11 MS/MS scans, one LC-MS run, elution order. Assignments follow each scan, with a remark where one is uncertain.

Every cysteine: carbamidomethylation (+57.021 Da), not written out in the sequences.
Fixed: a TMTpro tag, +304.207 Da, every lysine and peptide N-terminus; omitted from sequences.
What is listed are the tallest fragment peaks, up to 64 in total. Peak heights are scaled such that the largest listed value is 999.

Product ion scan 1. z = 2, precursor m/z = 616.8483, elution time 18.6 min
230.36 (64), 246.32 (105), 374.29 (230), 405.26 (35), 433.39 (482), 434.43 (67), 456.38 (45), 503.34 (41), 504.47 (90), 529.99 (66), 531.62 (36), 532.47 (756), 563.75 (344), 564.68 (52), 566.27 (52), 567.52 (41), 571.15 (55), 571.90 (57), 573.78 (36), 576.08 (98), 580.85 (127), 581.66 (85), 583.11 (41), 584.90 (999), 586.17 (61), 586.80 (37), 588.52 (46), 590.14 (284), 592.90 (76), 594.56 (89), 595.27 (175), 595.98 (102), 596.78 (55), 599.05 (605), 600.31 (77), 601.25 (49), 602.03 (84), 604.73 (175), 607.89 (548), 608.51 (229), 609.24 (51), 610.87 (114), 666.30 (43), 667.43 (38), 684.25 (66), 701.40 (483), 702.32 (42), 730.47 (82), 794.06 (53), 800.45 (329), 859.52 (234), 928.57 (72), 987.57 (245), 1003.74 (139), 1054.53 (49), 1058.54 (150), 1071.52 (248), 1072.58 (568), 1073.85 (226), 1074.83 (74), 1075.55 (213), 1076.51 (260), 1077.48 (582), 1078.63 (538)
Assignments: 246.32: y2+, 374.29: y3+, 503.34: y4+, 701.40: y6+, 800.45: y7+, 433.39: b1+, 532.47: b2+, 730.47: b4+, 859.52: b5+, 987.57: b6+, 1058.54: b7+, 405.26: a1+, 504.47: a2+, 607.89: precursor-H2O++, 434.43: b1+ 13C, 702.32: y6+ 13C
Top hit: QVPTEQAR
Conf.: near certain

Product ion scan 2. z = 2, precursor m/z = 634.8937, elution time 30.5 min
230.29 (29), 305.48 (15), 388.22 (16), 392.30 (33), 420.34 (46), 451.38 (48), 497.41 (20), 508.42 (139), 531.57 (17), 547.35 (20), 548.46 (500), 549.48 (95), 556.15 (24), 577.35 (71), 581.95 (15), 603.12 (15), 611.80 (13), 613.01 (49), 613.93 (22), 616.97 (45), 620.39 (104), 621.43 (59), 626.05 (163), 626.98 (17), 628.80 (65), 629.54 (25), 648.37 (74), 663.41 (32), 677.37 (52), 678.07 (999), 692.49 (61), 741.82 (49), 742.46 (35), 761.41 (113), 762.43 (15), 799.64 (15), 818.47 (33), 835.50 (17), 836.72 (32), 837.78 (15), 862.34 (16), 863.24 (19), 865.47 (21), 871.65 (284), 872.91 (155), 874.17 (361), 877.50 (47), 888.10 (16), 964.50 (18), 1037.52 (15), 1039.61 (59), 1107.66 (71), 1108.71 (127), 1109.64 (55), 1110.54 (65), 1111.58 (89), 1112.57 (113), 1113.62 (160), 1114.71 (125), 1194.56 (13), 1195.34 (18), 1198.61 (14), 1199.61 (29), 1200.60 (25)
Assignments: 451.38: y1+, 508.42: y2+, 621.43: y3+, 692.49: y4+, 877.50: y6+, 392.30: b1+, 577.35: b3+, 648.37: b4+, 761.41: b5+, 818.47: b6+, 620.39: a4+, 626.05: precursor-H2O++, 762.43: b5+ 13C
Top hit: SGQALGK
Conf.: likely
Could also be: SGQAIGK - long shot
The sequence fits with Ile and with Leu.

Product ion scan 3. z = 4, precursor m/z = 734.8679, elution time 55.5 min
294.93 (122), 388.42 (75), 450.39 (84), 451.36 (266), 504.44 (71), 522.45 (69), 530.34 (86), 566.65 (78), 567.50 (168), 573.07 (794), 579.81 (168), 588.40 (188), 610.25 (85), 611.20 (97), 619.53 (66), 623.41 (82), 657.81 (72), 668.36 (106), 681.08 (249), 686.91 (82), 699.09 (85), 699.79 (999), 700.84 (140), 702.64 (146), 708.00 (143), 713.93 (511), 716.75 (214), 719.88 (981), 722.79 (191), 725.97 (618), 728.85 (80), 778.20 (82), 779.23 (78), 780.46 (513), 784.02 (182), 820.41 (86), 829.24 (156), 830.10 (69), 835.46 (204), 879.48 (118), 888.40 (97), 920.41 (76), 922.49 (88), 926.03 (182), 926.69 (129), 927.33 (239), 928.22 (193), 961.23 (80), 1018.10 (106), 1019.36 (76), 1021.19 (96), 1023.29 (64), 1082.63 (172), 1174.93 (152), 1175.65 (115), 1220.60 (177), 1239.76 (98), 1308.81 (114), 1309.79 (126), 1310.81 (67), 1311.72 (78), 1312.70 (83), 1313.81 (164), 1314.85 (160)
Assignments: 451.36: y1+, 588.40: y2+, 294.93: y2++, 573.07: y12+++, 686.91: y15+++, 719.88: y16+++, 780.46: b4+, 879.48: b5+, 1220.60: b8+, 961.23: b14++, 1018.10: b15++, 1082.63: b16++, 1174.93: b18++, 713.93: y16-H2O+++
Top hit: CTVDVPEDLREACANENAHK
Conf.: near certain

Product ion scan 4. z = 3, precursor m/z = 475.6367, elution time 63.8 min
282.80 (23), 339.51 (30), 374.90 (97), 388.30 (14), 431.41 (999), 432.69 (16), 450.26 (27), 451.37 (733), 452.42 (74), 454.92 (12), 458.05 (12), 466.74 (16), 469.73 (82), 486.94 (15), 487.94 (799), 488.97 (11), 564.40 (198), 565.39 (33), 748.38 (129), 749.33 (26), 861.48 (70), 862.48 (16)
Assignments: 451.37: y1+, 564.40: y2+, 282.80: y2++, 339.51: y3++, 748.38: b4+, 374.90: b4++, 861.48: b5+, 431.41: b5++, 487.94: b6++, 469.73: precursor-H2O+++, 452.42: y1+ 13C, 565.39: y2+ 13C, 749.33: b4+ 13C, 862.48: b5+ 13C
Top hit: DLSQILK
Conf.: toss-up
Could also be: VSEQLLK - long shot; ATAAELLK - long shot
More than one peptide fits the precursor and some of the fragments.

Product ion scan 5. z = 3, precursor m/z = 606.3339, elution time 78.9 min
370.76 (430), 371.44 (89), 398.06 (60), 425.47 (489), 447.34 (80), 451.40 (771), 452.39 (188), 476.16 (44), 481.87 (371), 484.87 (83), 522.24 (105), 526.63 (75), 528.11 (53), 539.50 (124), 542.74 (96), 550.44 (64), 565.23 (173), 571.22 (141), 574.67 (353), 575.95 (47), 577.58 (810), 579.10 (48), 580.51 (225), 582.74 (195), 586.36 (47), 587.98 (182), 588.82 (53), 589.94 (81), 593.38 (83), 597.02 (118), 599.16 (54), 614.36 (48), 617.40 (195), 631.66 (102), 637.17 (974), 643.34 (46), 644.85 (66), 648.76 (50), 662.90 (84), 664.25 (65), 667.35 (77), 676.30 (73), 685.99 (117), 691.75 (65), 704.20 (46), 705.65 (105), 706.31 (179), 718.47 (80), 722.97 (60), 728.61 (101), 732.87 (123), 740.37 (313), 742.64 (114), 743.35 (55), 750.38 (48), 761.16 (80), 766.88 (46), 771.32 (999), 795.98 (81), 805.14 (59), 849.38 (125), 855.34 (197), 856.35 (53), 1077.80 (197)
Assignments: 447.34: y4+, 643.34: y6+, 740.37: y7+, 370.76: y7++, 855.34: y8+, 484.87: y9++, 706.31: y13++, 750.38: b4+, 849.38: b5+, 425.47: b5++, 481.87: b6++, 539.50: b7++, 587.98: b8++, 685.99: b10++, 771.32: b12++, 856.35: y8+ 13C
Top hit: TTWGVLDPPVGNTR
Conf.: very likely

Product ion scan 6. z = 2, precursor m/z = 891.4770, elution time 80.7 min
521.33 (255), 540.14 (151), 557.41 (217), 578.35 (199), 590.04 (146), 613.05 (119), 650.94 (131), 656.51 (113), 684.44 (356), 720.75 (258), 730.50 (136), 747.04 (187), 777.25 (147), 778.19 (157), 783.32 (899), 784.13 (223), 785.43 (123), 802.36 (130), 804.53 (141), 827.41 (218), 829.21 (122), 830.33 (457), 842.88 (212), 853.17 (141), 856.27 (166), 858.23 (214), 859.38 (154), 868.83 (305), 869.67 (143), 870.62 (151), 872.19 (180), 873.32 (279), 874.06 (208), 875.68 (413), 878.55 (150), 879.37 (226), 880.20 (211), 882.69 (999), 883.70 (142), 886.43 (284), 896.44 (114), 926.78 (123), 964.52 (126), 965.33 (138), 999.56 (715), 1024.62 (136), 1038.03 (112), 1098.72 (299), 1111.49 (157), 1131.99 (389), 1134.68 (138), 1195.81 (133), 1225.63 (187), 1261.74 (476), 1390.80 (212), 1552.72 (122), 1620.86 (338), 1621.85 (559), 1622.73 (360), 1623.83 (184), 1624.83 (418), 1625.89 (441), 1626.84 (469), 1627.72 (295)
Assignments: 557.41: y4+, 785.43: y6+, 886.43: y7+, 999.56: y8+, 1098.72: y9+, 1261.74: y10+, 1390.80: y11+, 521.33: b2+, 684.44: b3+, 783.32: b4+, 896.44: b5+, 1225.63: b8+, 878.55: b5-H2O+, 656.51: a3+, 882.69: precursor-H2O++, 784.13: b4+ 13C
Top hit: SEYVITNNPWVR
Conf.: near certain

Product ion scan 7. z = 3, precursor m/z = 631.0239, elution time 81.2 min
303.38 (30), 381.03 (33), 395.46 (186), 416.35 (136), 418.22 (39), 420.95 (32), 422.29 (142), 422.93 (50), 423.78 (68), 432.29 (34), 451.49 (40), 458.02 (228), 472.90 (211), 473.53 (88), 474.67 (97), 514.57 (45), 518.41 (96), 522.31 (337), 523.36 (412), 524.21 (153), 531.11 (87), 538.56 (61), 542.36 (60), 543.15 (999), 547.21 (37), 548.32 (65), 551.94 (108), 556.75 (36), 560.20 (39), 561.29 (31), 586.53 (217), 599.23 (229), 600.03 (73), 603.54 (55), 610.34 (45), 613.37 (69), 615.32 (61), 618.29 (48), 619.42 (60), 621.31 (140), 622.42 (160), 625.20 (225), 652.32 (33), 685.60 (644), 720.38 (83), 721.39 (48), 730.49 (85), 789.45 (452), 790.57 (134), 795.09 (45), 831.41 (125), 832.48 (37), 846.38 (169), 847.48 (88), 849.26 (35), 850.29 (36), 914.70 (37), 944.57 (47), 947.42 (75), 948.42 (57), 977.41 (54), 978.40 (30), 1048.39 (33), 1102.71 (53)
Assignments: 522.31: y4+, 621.31: y5+, 789.45: y7+, 395.46: y7++, 846.38: y8+, 423.78: y8++, 947.42: y9+, 474.67: y9++, 531.11: y10++, 418.22: b1+, 831.41: b5+, 416.35: b5++, 944.57: b6+, 472.90: b6++, 523.36: b7++, 1102.71: b8+, 551.94: b8++, 685.60: b11++, 543.15: b8-H2O++, 625.20: precursor-H2O+++, 790.57: y7+ 13C, 832.48: b5+ 13C, 847.48: y8+ 13C, 948.42: y9+ 13C
Top hit: LENVAITGPAVPYSR
Conf.: near certain

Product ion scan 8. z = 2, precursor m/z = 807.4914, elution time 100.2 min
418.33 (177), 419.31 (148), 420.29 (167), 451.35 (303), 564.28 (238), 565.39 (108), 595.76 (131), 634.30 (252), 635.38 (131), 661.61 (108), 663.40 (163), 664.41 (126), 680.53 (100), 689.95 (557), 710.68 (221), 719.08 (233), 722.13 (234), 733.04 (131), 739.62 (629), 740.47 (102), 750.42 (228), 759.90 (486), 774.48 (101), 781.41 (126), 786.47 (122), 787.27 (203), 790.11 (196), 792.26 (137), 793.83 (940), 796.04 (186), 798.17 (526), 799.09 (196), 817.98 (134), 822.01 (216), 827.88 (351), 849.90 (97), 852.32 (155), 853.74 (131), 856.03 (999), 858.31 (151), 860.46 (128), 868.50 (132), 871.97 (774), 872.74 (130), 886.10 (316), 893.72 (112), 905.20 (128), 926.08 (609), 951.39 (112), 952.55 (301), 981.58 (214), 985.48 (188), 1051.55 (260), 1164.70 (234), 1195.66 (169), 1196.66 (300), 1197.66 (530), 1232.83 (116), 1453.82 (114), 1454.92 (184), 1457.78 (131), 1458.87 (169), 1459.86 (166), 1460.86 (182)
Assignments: 451.35: y1+, 564.28: y2+, 663.40: y3+, 420.29: b1+, 634.30: b3+, 781.41: b4+, 852.32: b5+, 951.39: b6+, 798.17: precursor-H2O++, 565.39: y2+ 13C, 635.38: b3+ 13C
Top hit: DVDFAVVLK
Conf.: very likely

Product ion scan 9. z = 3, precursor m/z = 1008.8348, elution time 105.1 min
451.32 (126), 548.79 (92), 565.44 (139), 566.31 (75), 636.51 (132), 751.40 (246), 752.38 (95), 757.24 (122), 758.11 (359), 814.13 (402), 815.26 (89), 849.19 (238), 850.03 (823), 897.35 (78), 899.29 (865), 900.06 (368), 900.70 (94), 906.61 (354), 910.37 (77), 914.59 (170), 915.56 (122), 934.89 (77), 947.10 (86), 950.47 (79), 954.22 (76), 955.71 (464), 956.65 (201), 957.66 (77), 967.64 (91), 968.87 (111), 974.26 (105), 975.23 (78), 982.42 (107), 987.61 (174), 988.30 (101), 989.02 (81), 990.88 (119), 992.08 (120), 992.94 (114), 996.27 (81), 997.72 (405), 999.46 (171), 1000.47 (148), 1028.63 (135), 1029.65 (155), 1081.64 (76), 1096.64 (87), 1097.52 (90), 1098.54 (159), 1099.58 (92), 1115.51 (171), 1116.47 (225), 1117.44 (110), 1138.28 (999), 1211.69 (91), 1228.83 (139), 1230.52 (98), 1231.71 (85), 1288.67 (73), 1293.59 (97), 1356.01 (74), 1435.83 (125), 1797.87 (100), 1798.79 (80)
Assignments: 451.32: y1+, 565.44: y2+, 636.51: y3+, 751.40: y4+, 914.59: y5+, 1028.63: y6+, 1115.51: y7+, 1228.83: y8+, 974.26: y15++, 814.13: b11++, 899.29: b13++, 955.71: b14++, 999.46: b15++, 1230.52: b19++, 897.35: y5-NH3+, 1098.54: y7-NH3+, 1211.69: y8-NH3+, 1029.65: y16-H2O++, 752.38: y4+ 13C, 915.56: y5+ 13C, 1099.58: y7-NH3+ 13C
Top hit: GNM[+15.9949]YYENSYALAVLSNYDANK
Conf.: very likely

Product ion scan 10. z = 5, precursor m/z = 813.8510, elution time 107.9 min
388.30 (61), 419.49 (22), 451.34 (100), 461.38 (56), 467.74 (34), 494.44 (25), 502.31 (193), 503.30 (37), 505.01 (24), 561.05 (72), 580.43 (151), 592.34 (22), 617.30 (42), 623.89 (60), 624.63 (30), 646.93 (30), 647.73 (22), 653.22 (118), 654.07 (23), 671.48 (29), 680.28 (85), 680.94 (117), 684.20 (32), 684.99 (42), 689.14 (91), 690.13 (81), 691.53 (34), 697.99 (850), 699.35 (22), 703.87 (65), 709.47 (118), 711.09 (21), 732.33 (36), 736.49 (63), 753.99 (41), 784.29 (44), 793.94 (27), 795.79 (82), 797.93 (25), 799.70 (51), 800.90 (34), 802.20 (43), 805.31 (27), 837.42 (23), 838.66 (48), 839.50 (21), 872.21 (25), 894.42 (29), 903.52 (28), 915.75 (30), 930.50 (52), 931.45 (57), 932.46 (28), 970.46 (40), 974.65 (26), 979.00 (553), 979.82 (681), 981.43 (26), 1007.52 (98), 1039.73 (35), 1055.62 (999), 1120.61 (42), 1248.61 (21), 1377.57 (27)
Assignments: 451.34: y1+, 580.43: y2+, 709.47: y3+, 837.42: y4+, 930.50: y14++, 979.00: y15++, 461.38: b2+, 671.48: b4+, 795.79: b12++, 691.53: y3-H2O+, 974.65: a7+
Top hit: GVPIIFADELDDSKPPPSSSMPLILQEEK
Conf.: very likely

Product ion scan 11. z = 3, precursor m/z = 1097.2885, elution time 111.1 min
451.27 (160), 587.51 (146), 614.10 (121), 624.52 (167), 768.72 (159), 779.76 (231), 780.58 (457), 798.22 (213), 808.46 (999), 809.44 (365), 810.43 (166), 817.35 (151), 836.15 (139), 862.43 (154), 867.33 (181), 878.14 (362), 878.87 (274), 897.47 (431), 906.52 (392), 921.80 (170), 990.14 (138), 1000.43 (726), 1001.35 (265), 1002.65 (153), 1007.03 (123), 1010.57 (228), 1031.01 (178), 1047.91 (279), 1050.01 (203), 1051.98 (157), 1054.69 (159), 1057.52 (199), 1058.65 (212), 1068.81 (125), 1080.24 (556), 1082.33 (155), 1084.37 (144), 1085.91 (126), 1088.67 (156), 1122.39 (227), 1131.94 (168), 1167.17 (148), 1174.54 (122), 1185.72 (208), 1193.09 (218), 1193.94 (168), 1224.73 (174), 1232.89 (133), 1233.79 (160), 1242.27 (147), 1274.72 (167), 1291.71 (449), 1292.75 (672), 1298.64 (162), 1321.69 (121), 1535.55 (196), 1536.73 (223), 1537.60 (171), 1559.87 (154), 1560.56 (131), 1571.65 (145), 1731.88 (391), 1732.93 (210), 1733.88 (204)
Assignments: 451.27: y1+, 808.46: y4+, 921.80: y5+, 1291.71: y9+, 878.14: y14++, 1193.09: y20++, 906.52: b5+, 1535.55: b11+, 817.35: b12++, 1731.88: b13+, 1000.43: b16++, 1274.72: y9-NH3+, 1232.89: b21-H2O++, 809.44: y4+ 13C, 1536.73: b11+ 13C, 1732.93: b13+ 13C
Top hit: EWATNPGLFSQPVPAVPVSSIPLFK
Conf.: very likely

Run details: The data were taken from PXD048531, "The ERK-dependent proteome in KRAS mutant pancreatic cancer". Sample source (organism): Homo sapiens. The study maps ERK-dependent protein and phosphosite changes in KRAS mutant pancreatic cancer cell lines treated with the selective ERK1/2 inhibitor SCH772984 or DMSO for 1 and 24 h. Each cell line forms one TMTpro 16-plex set (quadruplicates per condition and time), fractionated by high-pH reversed phase and analysed for global proteome and Fe-NTA/TiO2-enriched phosphoproteome. Experimental condition: material: cultured cells; health: pancreatic ductal adenocarcinoma (KRAS mutant); extract: total peptides (global proteome); multiplexed conditions: SCH772984 1 uM vs vehicle (DMSO), 1 h and 24 h; fraction: 8. The enzyme used for digestion was trypsin. Mass spectrometer: Orbitrap Fusion Lumos. Fragmentation method: CID. The fragment scans are low resolution (about ±0.5 m/z).